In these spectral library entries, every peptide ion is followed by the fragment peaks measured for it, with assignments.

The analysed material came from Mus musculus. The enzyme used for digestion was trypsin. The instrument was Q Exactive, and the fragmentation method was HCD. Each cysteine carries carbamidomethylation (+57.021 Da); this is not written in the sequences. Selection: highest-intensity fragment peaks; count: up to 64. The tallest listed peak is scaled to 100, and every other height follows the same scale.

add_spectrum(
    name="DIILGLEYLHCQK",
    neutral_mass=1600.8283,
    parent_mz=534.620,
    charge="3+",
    mz_values=np.array([120.081,129.066,129.102,130.065,130.086,136.076,141.102,143.117,147.113,156.102,157.133,158.092,171.113,171.149,173.129,175.119,183.113,185.128,185.164,187.071,197.129,199.181,201.123,215.138,227.175,229.099,229.118,240.136,243.133,249.159,257.097,258.107,267.150,274.187,275.174,284.197,293.112,298.099,298.211,300.156,328.133,342.201,345.383,385.150,387.273,435.203,451.238,458.307,514.197,545.772,549.305,557.377,572.255,574.283,576.310,630.822,685.343,687.363,743.438,844.397,845.400,848.409,977.455,1147.552]),
    intensity_values=np.array([21,3,8,4,3,16,3,15,9,4,15,3,13,4,8,12,4,9,5,7,3,23,100,5,10,5,42,3,6,4,3,7,6,6,3,10,3,5,4,6,8,10,3,4,4,9,4,13,6,4,3,15,16,18,8,13,8,7,13,7,11,17,11,14]),
    label=["","","y1-H2O","","y1-NH3","Imm-Y","","internal LG-CO","y1","","","","internal LG","","","","","","","","","internal II-CO","a2","internal LE-CO","internal II","","b2","","internal LE","","","","","","y2","internal ILG","internal EY","internal HC","","internal GLE","","b3","","","","y3","","","","y8++","","","y4","y9++","","y10++","y5","y11++","","","","y6","y7","y9"]
)
Confidence: 99%

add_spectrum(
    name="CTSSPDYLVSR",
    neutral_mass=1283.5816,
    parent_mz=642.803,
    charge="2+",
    mz_values=np.array([92.167,101.071,102.055,105.066,110.072,112.087,120.081,129.066,129.102,130.086,133.043,136.076,143.082,147.113,155.082,159.076,161.037,171.076,173.128,175.119,180.102,187.108,189.069,200.139,201.123,216.079,216.098,219.112,226.120,226.156,228.134,234.091,244.074,261.127,262.086,262.150,265.118,283.110,301.188,311.105,312.178,331.107,369.173,410.176,410.258,418.138,425.228,519.329,536.827,592.228,625.300,633.812,634.794,637.368,720.297,804.386,819.507,849.448,875.443,936.478,938.472,1023.512,1085.452,1124.554]),
    intensity_values=np.array([49,24,17,18,36,14,28,19,69,20,57,100,15,41,18,13,13,57,79,45,24,24,29,15,27,11,12,12,18,26,15,69,15,20,65,13,12,26,52,17,38,32,12,19,26,19,12,25,22,15,15,13,12,18,13,15,55,69,21,33,12,75,19,15]),
    label=["","","","","","Imm-R-NH3","","","","","a1","Imm-Y","","","","","","","","y1","","","","","","","","","","","","a2","b2-H2O","","b2","y2","","","","","","b3-H2O","","","","b4-H2O","y7++","","","","","","","y5","","","","y7","","y8","","y9","","y10"]
)
Confidence: 99%

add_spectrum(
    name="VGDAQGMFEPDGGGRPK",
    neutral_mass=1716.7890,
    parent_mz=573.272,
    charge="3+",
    mz_values=np.array([120.081,129.102,130.085,136.076,147.113,156.077,157.097,169.134,170.092,175.119,183.149,185.092,185.127,197.128,200.102,211.144,213.087,218.096,229.062,244.091,244.165,246.090,255.143,260.197,272.125,277.118,286.167,300.099,317.128,326.170,336.137,343.159,356.190,372.148,383.204,392.208,443.229,447.723,514.760,523.772,555.269,571.332,624.300,624.791,634.343,659.275,679.803,686.359,687.352,721.376,733.401,758.403,783.411,785.403,809.871,829.445,836.400,846.382,862.436,900.482,912.452,949.484,1046.537,1059.510]),
    intensity_values=np.array([39,21,8,11,12,15,12,18,24,11,27,9,8,19,7,14,15,26,7,6,9,29,6,15,20,18,6,7,26,7,6,11,7,6,10,62,6,9,6,100,7,43,8,7,12,6,6,29,7,16,6,9,64,7,8,13,44,7,6,19,11,29,11,10]),
    label=["Imm-F","a2","y1-NH3","","y1","","b2","","","","","","","","","","","","","internal GDA","y2","","","","b3","","y6++","","internal QGM","","internal GMF","b4","","internal GDAQ","y8-H2O++","y8++","","y9-H2O++","","","","y6","y12++","","","b7","y13-NH3++","y7","","","","","y8","","y16++","","","","","","y9","","","y10"]
)
Confidence: 99%

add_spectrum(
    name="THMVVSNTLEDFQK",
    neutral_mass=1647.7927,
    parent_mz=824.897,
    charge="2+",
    mz_values=np.array([120.081,129.102,130.086,136.076,147.113,166.061,167.093,175.119,195.088,199.180,201.087,211.119,214.117,222.087,233.131,239.114,240.137,244.093,258.144,260.044,261.125,272.124,325.152,342.176,357.175,363.187,369.175,370.153,396.174,414.197,422.240,440.215,441.223,469.221,485.233,532.485,537.269,568.289,582.290,645.805,646.310,666.304,682.291,686.382,708.739,739.313,774.872,805.381,810.362,880.449,951.416,978.433,979.450,994.491,1081.508,1083.503,1088.562,1091.573,1146.521,1180.595,1228.555,1279.651,1301.583,1410.689]),
    intensity_values=np.array([9,14,5,7,14,6,9,7,17,6,7,9,9,11,10,100,4,8,7,4,7,9,5,16,5,4,7,62,6,17,9,7,9,29,8,4,13,10,6,6,8,8,7,6,6,6,5,7,6,6,9,12,7,7,27,6,11,6,9,31,8,24,6,35]),
    label=["Imm-F","y1-H2O","y1-NH3","","y1","","","","","","","a2","","","","b2","","","y2-NH3","","","","","","","","","b3","","","y3","","","b4","","","y4","b5","","","","y5","","","","","","","","y7","","","","y8","y9","","","","","y10","","y11","","y12"]
)
Confidence: 90%